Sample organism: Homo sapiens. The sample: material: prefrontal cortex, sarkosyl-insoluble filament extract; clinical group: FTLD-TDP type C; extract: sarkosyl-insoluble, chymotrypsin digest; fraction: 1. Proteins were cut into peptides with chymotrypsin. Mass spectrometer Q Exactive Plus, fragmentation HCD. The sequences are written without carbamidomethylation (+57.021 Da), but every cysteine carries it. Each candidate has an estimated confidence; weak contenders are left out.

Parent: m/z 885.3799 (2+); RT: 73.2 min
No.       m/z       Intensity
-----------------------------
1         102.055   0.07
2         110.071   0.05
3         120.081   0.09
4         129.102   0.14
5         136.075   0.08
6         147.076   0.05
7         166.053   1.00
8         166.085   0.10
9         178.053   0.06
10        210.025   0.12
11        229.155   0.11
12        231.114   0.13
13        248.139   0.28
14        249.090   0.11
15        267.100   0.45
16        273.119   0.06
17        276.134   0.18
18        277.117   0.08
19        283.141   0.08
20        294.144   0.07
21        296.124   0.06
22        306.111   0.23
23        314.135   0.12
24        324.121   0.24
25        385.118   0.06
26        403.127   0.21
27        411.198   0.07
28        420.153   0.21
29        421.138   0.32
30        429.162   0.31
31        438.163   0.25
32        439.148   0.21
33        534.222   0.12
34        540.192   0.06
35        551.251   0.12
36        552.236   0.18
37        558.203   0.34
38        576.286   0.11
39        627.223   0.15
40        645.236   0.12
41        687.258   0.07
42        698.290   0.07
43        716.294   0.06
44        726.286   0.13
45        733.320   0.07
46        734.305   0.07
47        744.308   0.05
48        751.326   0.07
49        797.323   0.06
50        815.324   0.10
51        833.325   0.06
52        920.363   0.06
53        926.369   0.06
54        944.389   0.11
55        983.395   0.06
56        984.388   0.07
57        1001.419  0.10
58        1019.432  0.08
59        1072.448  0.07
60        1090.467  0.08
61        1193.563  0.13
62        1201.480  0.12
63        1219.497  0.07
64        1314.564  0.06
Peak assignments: 166.053 = y1, 267.100 = y2, 324.121 = y3, 438.163 = y4, 551.251 = y5, 751.326 = y7, 276.134 = b2, 833.325 = b7, 920.363 = b8, 1019.432 = b9, 1090.467 = b10, 1219.497 = b11, 249.090 = y2-18, 306.111 = y3-18, 420.153 = y4-18, 421.138 = y4-17, 534.222 = y5-17, 733.320 = y7-18, 734.305 = y7-17, 687.258 = b6-17, 815.324 = b7-18, 1001.419 = b9-18, 1072.448 = b10-18, 1314.564 = b12-18, 248.139 = a2, 273.119 = int. NGT, 296.124 = int. PTD-18, 314.135 = int. PTD, 429.162 = int. PTDD, 558.203 = int. PTDDE, 645.236 = int. PTDDES, 102.055 = immonium E, 120.081 = immonium F
Sequences that fit: {"QFPTDDESVAEINGTM[Oxidation]": "near certain"}
Mods: oxidation on M16
Calculated mass: 1768.7462 Da
Error: -0.5 ppm
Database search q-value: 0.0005
Source protein: Septin-6 (SEPTIN6, Q14141)
Neutral mass: 1768.745 Da
Specificity: one end was not made by the enzyme